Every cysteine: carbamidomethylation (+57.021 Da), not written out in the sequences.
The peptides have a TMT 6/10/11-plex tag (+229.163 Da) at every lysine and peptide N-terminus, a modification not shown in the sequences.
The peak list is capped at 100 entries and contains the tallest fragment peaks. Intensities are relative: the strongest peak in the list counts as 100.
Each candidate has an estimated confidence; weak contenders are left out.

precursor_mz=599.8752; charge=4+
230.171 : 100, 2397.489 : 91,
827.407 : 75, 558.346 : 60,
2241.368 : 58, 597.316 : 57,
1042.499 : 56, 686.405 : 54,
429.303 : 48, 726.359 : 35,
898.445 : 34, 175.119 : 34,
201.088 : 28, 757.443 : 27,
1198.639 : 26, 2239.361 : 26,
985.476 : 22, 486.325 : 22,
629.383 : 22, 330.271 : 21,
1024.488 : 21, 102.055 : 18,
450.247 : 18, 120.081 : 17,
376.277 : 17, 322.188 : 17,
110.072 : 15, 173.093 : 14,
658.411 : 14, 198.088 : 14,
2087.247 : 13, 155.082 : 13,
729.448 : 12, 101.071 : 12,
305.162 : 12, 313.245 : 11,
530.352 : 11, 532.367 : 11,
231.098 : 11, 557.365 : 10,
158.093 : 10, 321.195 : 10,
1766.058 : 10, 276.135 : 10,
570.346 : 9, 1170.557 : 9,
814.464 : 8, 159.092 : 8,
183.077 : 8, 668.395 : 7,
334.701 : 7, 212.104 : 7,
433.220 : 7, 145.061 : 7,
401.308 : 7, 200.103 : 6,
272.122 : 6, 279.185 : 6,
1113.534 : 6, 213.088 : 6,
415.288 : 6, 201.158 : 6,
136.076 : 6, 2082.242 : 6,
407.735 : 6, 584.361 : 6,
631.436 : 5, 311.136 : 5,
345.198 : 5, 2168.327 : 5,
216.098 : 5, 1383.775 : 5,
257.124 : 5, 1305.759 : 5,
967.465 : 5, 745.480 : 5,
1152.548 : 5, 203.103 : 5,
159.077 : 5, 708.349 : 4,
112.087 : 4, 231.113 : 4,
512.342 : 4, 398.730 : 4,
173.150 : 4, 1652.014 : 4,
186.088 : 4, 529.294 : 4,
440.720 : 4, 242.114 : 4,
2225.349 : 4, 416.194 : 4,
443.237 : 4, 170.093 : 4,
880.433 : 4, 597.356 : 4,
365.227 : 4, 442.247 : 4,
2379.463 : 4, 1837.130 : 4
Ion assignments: 102.06 is imm(E) | 110.07 is imm(H) | 230.17 is whole tag | 345.20 is b1 | 376.28 is y1 | 532.37 is y3 | 570.35 is b7-H2O++ | 631.44 is y4 | 745.48 is y5 | 1652.01 is b9 | 1766.06 is b10
Matches: {"DAAEAIKKHNVGVK": "90%"}
Elemental formula: C96[13C]16H190N24[15N]4O28
Mass error: -0.2 ppm
Bond coverage: 5 of 13
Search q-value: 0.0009
Protein match: Isocitrate dehydrogenase [NADP] cytoplasmic (IDH1, O75874)
Protein positions: 59-72
Observed mass: 2395.472 Da

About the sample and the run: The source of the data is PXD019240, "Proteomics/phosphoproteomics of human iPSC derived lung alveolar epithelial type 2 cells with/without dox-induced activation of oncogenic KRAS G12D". Biological source: Homo sapiens. Conditions of this sample: strain: iPSC line with NKX2-1 GFP and SFTPC tdTomato reporters; material: iPSC-derived alveolar epithelial type 2 cells; genotype: doxycycline-inducible KRAS G12D in AAVS1; extract: whole proteome; tmt mix: doxycycline vs vehicle. The proteins had been digested by trypsin. What were the spectra measured on? Q Exactive HF-X. These are deconvoluted peaks, so an ion of higher charge, the precursor included, can appear at its 1+ m/z.